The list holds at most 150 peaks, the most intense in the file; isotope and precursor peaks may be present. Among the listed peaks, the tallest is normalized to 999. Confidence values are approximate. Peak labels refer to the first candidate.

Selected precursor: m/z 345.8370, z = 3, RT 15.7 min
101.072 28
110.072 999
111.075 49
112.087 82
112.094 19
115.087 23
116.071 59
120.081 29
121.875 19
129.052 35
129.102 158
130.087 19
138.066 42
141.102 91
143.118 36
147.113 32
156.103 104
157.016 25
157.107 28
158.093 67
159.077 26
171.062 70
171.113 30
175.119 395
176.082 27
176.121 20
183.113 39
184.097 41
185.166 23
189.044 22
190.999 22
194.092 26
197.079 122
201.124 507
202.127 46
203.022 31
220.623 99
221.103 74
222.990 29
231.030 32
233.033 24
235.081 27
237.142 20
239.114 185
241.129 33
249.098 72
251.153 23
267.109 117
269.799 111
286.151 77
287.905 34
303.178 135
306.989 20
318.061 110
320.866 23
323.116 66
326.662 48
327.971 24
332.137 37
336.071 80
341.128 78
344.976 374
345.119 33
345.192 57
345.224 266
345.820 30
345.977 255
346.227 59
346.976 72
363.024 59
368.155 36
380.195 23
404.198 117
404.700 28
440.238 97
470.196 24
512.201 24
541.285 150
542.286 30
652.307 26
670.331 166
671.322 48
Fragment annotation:
| m/z | ion |
|---|---|
| 175.119 | y1 |
| 303.178 | y2 |
| 440.238 | y3 |
| 220.623 | y3++ |
| 541.285 | y4 |
| 670.331 | y5 |
| 404.198 | y6++ |
| 269.799 | y6+++ |
| 157.107 | y1-H2O |
| 158.093 | y1-NH3 |
| 286.151 | y2-NH3 |
| 326.662 | y5-H2O++ |
| 201.124 | a2 |
| 221.103 | int TH-H2O |
| 239.114 | int TH |
| 249.098 | int HE-H2O |
| 251.153 | int IH |
| 267.109 | int HE |
| 368.155 | int HET |
| 380.195 | int IHE |
| 101.072 | imm Q |
| 110.072 | imm H |
| 112.087 | imm R-NH3 |
| 111.075 | imm H isotope |
| 176.121 | y1 isotope |
| 202.127 | a2 isotope |
| 404.700 | y6++ isotope |
| 542.286 | y4 isotope |
Proposed sequence: DIHETHQR
Est. probability: 0.99
Chemical formula: C42H66N16O15 | Bonds covered: 6 of 7 | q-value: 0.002 | Residues whose order the peaks leave open: D1-I2

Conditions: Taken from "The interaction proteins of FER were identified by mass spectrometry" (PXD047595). The sample was obtained from Arabidopsis thaliana. Recorded for this sample: genotype: FER-GFP transgenic; treatment: FER-GFP pull-down. Enzyme used for proteolysis: trypsin. Measured on Q Exactive Plus (HCD).